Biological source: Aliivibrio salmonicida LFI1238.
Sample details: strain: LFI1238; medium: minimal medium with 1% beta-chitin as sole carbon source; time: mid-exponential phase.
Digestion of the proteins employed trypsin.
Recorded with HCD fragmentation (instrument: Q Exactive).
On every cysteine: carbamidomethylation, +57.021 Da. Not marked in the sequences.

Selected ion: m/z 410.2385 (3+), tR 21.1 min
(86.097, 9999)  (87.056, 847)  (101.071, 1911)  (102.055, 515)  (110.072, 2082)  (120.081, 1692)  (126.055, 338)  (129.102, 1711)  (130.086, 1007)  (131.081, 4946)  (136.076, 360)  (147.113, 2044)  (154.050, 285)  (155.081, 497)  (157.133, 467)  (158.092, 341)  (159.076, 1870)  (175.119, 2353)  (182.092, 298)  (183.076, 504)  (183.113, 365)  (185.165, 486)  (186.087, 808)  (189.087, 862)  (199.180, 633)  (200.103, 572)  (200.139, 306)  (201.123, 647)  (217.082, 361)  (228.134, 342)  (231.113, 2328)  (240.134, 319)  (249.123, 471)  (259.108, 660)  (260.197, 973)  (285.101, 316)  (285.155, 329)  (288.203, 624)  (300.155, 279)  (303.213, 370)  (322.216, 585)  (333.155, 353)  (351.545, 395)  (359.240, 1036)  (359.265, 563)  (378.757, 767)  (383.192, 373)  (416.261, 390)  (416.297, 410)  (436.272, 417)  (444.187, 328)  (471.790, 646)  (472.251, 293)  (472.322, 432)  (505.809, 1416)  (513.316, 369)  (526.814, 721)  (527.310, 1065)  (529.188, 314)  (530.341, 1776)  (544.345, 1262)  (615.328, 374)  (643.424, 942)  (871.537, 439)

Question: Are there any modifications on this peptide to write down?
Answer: Negative.

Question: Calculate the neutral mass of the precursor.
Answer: 1227.694 Da. Working: subtract the proton mass 1.00728 from the m/z, then multiply by 3.

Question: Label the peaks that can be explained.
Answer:
- L/I immonium, 86.097
- N immonium, 87.056
- Q immonium, 101.071
- a2, 131.081
- y1-NH3, 158.092
- b2, 159.076
- y1, 175.119
- int. AQ, 200.103
- y3-NH3 2+, 200.139
- int. LN, 228.134
- int. ADL, 300.155
- y2, 303.213
- y5 2+, 322.216
- y6 2+, 378.757
- y3, 416.297
- y7 2+, 436.272
- y8 2+, 471.790
- y4-NH3, 513.316
- y9-H2O 2+, 526.814
- y9-NH3 2+, 527.310
- y4, 530.341
- y5, 643.424
- y7, 871.537

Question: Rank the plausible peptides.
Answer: SAQADLLNLKR (confident, 99%)